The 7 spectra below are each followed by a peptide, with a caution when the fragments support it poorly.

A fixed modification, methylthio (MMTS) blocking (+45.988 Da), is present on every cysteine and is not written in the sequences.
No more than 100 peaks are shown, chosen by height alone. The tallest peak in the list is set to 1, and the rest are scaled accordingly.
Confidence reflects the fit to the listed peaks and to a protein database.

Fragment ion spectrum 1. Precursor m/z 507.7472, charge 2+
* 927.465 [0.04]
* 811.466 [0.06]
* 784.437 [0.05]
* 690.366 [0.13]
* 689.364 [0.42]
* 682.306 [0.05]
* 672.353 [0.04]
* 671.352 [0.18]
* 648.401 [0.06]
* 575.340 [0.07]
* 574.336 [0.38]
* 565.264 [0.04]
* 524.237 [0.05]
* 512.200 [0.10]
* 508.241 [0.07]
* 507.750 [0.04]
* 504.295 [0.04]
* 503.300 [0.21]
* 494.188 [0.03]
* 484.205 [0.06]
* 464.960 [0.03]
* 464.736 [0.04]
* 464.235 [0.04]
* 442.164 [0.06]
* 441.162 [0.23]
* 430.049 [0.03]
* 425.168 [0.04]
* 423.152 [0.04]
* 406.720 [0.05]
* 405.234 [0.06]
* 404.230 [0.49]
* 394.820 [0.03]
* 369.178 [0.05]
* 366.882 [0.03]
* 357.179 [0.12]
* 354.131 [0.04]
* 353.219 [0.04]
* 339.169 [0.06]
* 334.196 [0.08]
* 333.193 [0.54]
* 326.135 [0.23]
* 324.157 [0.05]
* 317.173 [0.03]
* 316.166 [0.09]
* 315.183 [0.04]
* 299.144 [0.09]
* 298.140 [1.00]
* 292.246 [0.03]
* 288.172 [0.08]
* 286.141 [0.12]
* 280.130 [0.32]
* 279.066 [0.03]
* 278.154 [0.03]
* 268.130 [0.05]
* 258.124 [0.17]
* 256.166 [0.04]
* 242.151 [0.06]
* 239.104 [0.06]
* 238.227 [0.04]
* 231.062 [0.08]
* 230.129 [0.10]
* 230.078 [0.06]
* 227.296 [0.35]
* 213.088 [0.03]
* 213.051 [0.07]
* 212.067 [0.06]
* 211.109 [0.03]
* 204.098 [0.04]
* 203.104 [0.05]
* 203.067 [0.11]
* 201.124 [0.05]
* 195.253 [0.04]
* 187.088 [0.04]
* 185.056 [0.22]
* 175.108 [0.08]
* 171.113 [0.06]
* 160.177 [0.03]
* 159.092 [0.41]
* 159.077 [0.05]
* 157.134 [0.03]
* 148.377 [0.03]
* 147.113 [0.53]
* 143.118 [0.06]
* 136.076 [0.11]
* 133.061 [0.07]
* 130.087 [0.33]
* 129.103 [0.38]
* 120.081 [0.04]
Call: D[Dehydrated]DIDAVAWK (25%); or DD[Dehydrated]IDAVAWK (25%); or DDID[Dehydrated]AVAWK (20%)
Localization is not certain.
Neutral mass: 1013.480 Da
Fragment annotation (top candidate): 298.140 a3 | 333.193 y2 | 147.113 y1 | 404.230 y3 | 689.364 y6 | 159.092 immonium W | 574.336 y5 | 129.103 y1-H2O | 130.087 y1-NH3 | 441.162 b4 | 326.135 b3 | 185.056 a2 | 503.300 y4 | 671.352 y6-H2O | 258.124 internal-AW | 690.366 y6 M+1 | 286.141 internal-DAV | 357.179 internal-DAVA | 230.129 internal-AW-CO | 512.200 b5 | 299.144 a3 M+1 | 316.166 y2-NH3 | 334.196 y2 M+1 | 575.340 y5 M+1 | 213.051 b2 | 171.113 internal-AV | 405.234 y3 M+1 | 143.118 internal-AV-CO | 484.205 a5 | 242.151 internal-AVA | 442.164 b4 M+1 | 682.306 b7 | 784.437 y7-H2O | 672.353 y6-H2O M+1 | 315.183 y2-H2O | 423.152 b4-H2O | 507.750 precursor 2+ | 317.173 y2-NH3 M+1 | 494.188 b5-H2O

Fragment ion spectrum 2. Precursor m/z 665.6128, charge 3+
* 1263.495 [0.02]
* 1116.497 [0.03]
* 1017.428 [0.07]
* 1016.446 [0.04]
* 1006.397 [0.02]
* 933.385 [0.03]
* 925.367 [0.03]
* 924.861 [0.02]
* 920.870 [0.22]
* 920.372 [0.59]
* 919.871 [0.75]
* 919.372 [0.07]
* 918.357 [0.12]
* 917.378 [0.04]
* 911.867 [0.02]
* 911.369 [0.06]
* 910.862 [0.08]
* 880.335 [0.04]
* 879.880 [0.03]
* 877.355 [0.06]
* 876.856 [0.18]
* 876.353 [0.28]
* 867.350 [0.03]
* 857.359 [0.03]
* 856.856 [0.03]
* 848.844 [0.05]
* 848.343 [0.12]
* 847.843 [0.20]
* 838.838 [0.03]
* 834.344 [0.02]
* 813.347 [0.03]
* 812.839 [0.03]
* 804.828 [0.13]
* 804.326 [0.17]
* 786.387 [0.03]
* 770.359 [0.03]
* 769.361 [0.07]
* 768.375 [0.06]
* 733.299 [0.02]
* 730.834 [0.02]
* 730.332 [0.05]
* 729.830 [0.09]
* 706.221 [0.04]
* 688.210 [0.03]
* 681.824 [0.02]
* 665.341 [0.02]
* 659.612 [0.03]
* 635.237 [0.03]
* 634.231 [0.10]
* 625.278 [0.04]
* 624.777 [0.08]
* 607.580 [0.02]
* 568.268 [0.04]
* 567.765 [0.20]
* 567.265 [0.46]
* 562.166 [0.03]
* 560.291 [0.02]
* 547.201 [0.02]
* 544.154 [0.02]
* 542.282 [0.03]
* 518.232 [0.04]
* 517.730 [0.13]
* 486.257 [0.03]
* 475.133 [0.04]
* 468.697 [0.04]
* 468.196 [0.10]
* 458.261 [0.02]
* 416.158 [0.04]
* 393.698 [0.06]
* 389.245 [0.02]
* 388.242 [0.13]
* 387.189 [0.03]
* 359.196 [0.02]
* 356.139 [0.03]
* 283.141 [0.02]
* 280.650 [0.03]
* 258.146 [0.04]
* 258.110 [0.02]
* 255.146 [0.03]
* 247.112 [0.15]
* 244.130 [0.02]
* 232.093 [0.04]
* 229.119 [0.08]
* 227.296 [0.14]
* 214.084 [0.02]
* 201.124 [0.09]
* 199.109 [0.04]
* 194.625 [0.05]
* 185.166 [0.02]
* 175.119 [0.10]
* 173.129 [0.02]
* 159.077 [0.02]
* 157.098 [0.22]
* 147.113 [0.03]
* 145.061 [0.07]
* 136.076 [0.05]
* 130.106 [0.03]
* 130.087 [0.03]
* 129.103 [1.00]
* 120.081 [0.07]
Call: no reliable match
Neutral mass: 1993.817 Da

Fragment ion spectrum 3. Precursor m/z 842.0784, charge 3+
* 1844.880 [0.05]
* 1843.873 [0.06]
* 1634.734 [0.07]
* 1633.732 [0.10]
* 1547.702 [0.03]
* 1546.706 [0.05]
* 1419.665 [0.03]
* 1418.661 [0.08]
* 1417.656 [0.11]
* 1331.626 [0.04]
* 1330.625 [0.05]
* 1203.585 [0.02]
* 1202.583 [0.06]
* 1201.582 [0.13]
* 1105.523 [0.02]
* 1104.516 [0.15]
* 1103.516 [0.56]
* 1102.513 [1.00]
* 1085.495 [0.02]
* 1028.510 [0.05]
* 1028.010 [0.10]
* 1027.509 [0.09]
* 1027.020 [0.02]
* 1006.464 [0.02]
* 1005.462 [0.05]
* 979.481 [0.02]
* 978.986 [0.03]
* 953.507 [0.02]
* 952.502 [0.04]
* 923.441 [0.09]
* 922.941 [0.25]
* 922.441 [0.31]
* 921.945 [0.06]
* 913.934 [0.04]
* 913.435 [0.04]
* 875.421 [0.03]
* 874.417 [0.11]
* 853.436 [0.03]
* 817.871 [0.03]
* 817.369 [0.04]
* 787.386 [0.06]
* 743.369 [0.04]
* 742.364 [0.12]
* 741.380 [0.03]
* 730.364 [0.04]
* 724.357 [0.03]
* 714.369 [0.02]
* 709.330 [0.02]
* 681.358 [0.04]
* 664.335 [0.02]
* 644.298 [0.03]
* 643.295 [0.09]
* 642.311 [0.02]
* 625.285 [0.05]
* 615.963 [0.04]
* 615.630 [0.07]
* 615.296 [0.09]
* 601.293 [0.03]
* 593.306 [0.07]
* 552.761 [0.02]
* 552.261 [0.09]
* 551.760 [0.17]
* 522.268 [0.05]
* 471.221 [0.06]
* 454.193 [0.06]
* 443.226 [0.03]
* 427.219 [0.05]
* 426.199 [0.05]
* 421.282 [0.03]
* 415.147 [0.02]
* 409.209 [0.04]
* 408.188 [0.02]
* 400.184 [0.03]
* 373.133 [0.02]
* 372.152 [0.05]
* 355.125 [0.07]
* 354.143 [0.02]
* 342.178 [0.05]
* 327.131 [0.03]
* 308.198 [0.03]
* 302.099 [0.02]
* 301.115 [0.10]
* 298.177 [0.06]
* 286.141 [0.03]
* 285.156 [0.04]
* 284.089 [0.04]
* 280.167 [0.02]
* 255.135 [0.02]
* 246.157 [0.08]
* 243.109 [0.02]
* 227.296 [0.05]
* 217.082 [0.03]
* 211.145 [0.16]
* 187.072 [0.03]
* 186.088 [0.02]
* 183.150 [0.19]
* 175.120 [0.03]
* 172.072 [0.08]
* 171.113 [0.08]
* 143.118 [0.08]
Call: VANGEPLPLSQ[Deamidated]SEVPMSGHAFEAR (99%)
Neutral mass: 2523.213 Da | Residues the ladder does not order: V1-A2, P8-L9, F21-E22
Fragment annotation: 1102.513 y10 | 1103.516 y10 M+1 | 922.441 y17 2+ | 922.941 y17 2+ M+1 | 183.150 internal-PL-CO | 551.760 y10 2+ | 211.145 internal-PL | 1104.516 y10 M+2 | 1201.582 y11 | 1417.656 y13 | 874.417 y8 | 301.115 internal-NGE | 1028.010 y19 2+ M+1 | 1633.732 y15 | 1027.509 y19 2+ | 923.441 y17 2+ M+2 | 643.295 internal-PLSQ[Deamidated]SE | 552.261 y10 2+ M+1 | 171.113 b2 | 246.157 y2 | 143.118 a2 | 172.072 internal-NG | 1418.661 y13 M+1 | 593.306 y5 | 1634.734 y15 M+1 | 1202.583 y11 M+1 | 787.386 y7 | 298.177 internal-PLS | 1843.873 y17 | 454.193 b5-NH3 | 471.221 b5 | 1330.625 y12 | 1028.510 y19 2+ M+2 | 427.219 internal-PLSQ[Deamidated] | 1005.462 y9 | 1844.880 y17 M+1 | 342.178 b4 | 372.152 internal-ANGE | 522.268 y4 | 1546.706 y14 | 817.369 y15 2+ | 913.934 y17-H2O 2+ M+1 | 913.435 y17-H2O 2+ | 681.358 b7 | 285.156 b3 | 1331.626 y12 M+1 | 730.364 y6 | 308.198 internal-PLP | 421.282 internal-PLPL | 1547.702 y14 M+1 | 187.072 internal-GE | 875.421 y8 M+1 | 443.226 a5 | 217.082 internal-SQ[Deamidated] | 817.871 y15 2+ M+1 | 175.120 y1 | 601.293 y11 2+ | 978.986 y18 2+ | 1419.665 y13 M+2 | 644.298 internal-PLSQ[Deamidated]SE M+1 | 243.109 internal-ANG | 1085.495 y10-NH3 | 186.088 internal-AN | 1203.585 y11 M+2 | 552.761 y10 2+ M+2 | 1006.464 y9 M+1 | 1105.523 y10 M+3 | 280.167 internal-PLS-H2O | 709.330 y13 2+ | 979.481 y18 2+ M+1 | 664.335 b7-NH3

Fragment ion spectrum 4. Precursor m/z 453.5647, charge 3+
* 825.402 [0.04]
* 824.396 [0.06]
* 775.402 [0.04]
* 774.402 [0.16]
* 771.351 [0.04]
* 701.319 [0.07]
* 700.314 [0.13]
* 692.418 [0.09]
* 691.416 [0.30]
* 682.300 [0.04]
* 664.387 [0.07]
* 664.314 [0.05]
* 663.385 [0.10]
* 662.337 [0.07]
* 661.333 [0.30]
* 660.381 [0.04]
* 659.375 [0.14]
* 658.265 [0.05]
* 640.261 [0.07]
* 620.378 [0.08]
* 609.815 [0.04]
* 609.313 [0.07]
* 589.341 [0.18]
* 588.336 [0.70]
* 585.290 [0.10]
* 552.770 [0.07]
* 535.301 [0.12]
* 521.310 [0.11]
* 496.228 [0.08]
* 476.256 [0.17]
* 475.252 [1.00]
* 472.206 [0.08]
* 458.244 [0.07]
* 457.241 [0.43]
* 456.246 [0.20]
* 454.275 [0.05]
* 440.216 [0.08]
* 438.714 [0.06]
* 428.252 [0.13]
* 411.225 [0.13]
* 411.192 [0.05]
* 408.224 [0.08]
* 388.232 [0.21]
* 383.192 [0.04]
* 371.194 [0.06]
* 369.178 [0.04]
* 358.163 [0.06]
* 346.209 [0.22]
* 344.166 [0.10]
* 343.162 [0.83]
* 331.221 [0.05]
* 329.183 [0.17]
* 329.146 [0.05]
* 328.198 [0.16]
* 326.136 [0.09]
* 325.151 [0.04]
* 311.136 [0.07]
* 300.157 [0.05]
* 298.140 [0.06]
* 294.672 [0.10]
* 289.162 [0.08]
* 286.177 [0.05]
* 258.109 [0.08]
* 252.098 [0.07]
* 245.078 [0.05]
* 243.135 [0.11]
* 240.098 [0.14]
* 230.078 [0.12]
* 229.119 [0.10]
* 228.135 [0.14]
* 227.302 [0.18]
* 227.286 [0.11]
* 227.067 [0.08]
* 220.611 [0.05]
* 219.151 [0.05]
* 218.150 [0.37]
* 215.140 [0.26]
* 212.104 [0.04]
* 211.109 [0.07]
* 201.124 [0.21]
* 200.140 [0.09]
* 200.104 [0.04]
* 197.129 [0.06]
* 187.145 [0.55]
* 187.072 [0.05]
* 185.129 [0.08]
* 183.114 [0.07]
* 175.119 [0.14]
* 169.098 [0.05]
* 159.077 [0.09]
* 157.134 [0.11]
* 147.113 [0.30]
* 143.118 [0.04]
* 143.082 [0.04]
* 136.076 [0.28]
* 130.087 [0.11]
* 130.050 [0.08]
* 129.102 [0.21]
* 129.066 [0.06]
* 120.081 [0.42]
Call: LNDLEDALQ[Deamidated]QAK (99%)
Protein's organism: Homo sapiens | Neutral mass: 1357.672 Da | Residues the ladder does not order: L1-N2
Fragment annotation: 475.252 y4 | 343.162 b3 | 588.336 y5 | 457.241 y4-H2O | 218.150 y2 | 147.113 y1 | 215.140 internal-LE-CO | 346.209 y3 | 129.102 y1-H2O | 201.124 y2-NH3 | 456.246 b4 | 589.341 y5 M+1 | 329.183 y3-NH3 | 476.256 y4 M+1 | 328.198 y3-H2O | 774.402 y7 | 659.375 y6 | 228.135 b2 | 428.252 a4 | 700.314 b6 | 230.078 internal-ND | 157.134 internal-AL-CO | 130.087 y1-NH3 | 243.135 internal-LE | 294.672 y5 2+ | 585.290 b5 | 344.166 b3 M+1 | 229.119 internal-DL | 159.077 internal-DA-CO | 200.140 a2 | 326.136 b3-NH3 | 227.067 internal-ED-H2O | 472.206 internal-NDLE | 258.109 internal-Q[Deamidated]Q | 185.129 internal-AL | 458.244 y4-H2O M+1 | 211.109 b2-NH3 | 701.319 b6 M+1 | 371.194 internal-LQ[Deamidated]Q | 358.163 internal-DLE | 187.072 internal-DA | 245.078 internal-ED | 329.146 internal-Q[Deamidated]QA | 300.157 internal-DAL | 219.151 y2 M+1 | 771.351 b7 | 660.381 y6 M+1 | 200.104 internal-QA | 775.402 y7 M+1 | 325.151 b3-H2O | 682.300 b6-H2O

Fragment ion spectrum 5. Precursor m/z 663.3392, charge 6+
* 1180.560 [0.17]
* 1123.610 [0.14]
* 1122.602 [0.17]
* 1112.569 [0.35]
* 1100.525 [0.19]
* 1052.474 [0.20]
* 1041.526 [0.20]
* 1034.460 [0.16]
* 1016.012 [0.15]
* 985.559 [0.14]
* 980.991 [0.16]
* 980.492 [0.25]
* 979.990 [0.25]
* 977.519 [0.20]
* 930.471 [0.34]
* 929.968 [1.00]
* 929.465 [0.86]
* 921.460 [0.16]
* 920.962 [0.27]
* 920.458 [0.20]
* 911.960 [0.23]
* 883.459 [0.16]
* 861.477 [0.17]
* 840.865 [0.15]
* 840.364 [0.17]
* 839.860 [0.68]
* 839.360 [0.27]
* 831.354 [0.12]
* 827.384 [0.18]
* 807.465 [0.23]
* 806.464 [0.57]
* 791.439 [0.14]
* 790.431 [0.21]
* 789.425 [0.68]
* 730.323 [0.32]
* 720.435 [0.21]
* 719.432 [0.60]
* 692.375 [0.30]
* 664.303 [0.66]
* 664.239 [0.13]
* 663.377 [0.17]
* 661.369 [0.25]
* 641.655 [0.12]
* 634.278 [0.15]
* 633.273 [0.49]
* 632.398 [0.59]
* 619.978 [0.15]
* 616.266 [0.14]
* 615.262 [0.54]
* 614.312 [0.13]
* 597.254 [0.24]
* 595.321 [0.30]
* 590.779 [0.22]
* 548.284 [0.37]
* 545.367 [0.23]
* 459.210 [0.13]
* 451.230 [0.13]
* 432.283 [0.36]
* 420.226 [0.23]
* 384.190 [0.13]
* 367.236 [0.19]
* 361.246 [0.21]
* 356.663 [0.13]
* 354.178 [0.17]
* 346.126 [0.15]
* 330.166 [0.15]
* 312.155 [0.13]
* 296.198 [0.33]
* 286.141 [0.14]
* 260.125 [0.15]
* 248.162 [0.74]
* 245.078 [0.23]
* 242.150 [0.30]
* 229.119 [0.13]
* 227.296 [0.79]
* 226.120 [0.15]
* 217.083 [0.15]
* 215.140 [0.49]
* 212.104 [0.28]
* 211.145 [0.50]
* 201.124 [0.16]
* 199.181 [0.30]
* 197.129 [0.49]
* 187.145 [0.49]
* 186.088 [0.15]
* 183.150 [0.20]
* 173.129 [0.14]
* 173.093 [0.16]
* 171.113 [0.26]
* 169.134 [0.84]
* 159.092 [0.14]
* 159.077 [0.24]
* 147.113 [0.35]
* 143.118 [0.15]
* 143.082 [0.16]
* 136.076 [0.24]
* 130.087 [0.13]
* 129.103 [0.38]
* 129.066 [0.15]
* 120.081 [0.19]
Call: LTDESSPPPQQIQPVVAASATPEGVHTN[Deamidated]GSATSSSLAITK (95%)
Neutral mass: 3973.992 Da | Residues the ladder does not order: L1-T2, P9-Q11, I12-A20, P22-N28, G29-T32
Fragment annotation: 929.968 y19 2+ M+1 | 929.465 y19 2+ | 248.162 y2 | 719.432 y7 | 632.398 y6 | 806.464 y8 | 615.262 b6-H2O | 215.140 b2 | 187.145 a2 | 197.129 b2-H2O | 633.273 b6 | 129.103 y1-H2O | 548.284 internal-PPPQQ | 432.283 y4 | 147.113 y1 | 930.471 y19 2+ M+2 | 296.198 internal-PVV | 730.323 b7 | 595.321 internal-PQQIQ | 242.150 internal-QI | 692.375 internal-PPQQIQ | 920.962 y19-H2O 2+ M+1 | 171.113 internal-VA | 661.369 internal-PPPQQI | 980.492 y20 2+ M+1 | 979.990 y20 2+ | 159.077 internal-AS | 807.465 y8 M+1 | 545.367 y5 | 245.078 internal-DE | 420.226 internal-PPPQ | 361.246 y3 | 720.435 y7 M+1 | 920.458 y19-H2O 2+ | 367.236 internal-PVVA | 827.384 b8 | 1122.602 y12 | 354.178 internal-PQQ | 1180.560 b11 | 980.991 y20 2+ M+2 | 143.082 internal-AA | 921.460 y19-H2O 2+ M+2 | 173.093 internal-AT | 201.124 internal-SL | 143.118 internal-VA-CO | 226.120 internal-PQ | 634.278 b6 M+1 | 330.166 b3 | 619.978 y19 3+ | 346.126 internal-TDE | 217.083 internal-TD | 260.125 internal-SAT | 1123.610 y12 M+1 | 616.266 b6-H2O M+1 | 286.141 internal-EGV | 173.129 internal-SL-CO | 130.087 y1-NH3 | 459.210 b4 | 312.155 b3-H2O | 451.230 internal-PPQQ

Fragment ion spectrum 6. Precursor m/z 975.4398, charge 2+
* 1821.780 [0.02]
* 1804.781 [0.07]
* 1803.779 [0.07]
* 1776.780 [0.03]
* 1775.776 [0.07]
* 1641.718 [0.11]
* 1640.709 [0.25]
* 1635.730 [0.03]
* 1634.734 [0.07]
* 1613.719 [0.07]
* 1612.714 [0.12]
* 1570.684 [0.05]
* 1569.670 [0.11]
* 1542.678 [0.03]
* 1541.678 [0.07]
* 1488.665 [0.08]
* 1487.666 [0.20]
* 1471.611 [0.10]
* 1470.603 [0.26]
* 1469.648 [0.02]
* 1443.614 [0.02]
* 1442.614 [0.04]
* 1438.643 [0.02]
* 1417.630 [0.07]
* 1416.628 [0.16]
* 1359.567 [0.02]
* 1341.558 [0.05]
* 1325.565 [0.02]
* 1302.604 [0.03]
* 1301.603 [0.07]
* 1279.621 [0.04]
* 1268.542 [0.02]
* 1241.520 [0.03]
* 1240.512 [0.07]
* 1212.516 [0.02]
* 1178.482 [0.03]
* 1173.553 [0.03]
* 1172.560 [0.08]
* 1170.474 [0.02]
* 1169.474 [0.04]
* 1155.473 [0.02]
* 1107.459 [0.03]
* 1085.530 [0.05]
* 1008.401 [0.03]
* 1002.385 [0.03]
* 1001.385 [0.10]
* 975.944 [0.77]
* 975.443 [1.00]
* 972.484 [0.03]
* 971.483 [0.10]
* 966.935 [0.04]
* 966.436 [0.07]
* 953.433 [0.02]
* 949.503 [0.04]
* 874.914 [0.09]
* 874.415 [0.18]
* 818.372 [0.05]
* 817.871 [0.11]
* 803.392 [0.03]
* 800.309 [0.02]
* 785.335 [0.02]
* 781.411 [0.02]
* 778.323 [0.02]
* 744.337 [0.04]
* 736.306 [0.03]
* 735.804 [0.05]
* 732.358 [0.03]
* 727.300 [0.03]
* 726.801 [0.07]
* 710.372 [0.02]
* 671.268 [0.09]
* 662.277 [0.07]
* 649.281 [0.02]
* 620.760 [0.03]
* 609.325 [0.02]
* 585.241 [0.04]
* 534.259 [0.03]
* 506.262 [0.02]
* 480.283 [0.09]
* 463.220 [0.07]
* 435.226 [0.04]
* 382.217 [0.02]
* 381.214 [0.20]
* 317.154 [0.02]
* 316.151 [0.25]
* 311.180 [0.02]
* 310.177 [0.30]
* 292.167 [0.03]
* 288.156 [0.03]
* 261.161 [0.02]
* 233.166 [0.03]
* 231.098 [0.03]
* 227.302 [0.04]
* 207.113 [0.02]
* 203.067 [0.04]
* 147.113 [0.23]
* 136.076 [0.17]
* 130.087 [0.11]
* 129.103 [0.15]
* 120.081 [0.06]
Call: SDLFADESNPAATEVAYK and a sodium ion in place of a proton (+21.982 Da), position not fixed by the fragments (90%)
Neutral mass: 1948.865 Da
Fragment annotation: 975.443 precursor 2+ | 975.944 precursor 2+ M+1 | 310.177 y2 | 1470.603 b14 | 316.151 b3 | 1640.709 b16 | 147.113 y1 | 381.214 y3 | 1487.666 y14 | 874.415 y16 2+ | 136.076 immonium Y | 1416.628 y13 | 129.103 y1-H2O | 1612.714 a16 | 130.087 y1-NH3 | 1641.718 b16 M+1 | 817.871 y15 2+ | 1569.670 b15 | 1001.385 b9 | 1471.611 b14 M+1 | 874.914 y16 2+ M+1 | 671.268 b6 | 480.283 y4 | 1488.665 y14 M+1 | 1541.678 a15 | 1803.779 b17 | 1634.734 y15 | 463.220 b4 | 966.436 precursor-H2O 2+ | 1775.776 a17 | 1240.512 b12 | 1804.781 b17 M+1 | 1613.719 a16 M+1 | 1417.630 y13 M+1 | 120.081 immonium F | 818.372 y15 2+ M+1 | 1570.684 b15 M+1 | 1341.558 b13 | 966.935 precursor-H2O 2+ M+1 | 435.226 a4 | 949.503 y9 | 1442.614 a14 | 744.337 y14 2+ | 1169.474 b11 | 203.067 b2 | 1279.621 y12 | 534.259 b5 | 1635.730 y15 M+1 | 1776.780 a17 M+1 | 233.166 internal-LF-CO | 292.167 y2-H2O | 1241.520 b12 M+1 | 288.156 a3 | 1542.678 a15 M+1 | 1002.385 b9 M+1 | 231.098 internal-TE | 800.309 b7 | 311.180 y2 M+1 | 710.372 y6 | 1212.516 a12 | 1469.648 y14-H2O | 261.161 internal-LF | 506.262 a5 | 781.411 y7 | 1170.474 b11 M+1 | 317.154 b3 M+1 | 609.325 y5 | 1443.614 a14 M+1 | 382.217 y3 M+1

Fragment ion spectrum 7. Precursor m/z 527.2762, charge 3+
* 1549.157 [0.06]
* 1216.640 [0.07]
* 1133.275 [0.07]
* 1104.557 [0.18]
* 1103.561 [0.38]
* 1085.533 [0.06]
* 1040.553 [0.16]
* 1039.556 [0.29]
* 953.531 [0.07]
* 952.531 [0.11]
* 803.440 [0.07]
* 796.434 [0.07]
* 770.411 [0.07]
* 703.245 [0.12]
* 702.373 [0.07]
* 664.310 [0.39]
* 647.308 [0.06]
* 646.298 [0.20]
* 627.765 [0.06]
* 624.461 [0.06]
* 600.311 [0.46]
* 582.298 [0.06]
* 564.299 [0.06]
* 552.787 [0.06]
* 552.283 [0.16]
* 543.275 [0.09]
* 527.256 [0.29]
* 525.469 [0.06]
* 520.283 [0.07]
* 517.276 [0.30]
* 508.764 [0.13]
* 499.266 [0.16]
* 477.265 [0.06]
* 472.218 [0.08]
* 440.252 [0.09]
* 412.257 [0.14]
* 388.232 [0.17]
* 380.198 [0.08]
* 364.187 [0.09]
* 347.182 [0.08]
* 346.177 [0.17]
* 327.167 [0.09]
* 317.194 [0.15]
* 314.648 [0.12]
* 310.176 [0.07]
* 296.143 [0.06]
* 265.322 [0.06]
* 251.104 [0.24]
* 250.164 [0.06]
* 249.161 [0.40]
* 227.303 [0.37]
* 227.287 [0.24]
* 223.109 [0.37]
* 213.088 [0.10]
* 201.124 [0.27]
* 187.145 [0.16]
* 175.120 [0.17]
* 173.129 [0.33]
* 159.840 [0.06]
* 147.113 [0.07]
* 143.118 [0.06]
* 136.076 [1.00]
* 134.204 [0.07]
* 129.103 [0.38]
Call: unassigned
Neutral mass: 1578.807 Da

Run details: The sample comes from Arabidopsis thaliana. Experimental condition: strain: Col-0; material: seedlings, 7-day-old; extract: streptavidin pull-down of biotinylated proteins, on-bead trypsin digest. For digestion, trypsin was used. These are HCD spectra acquired on Orbitrap Exploris 480.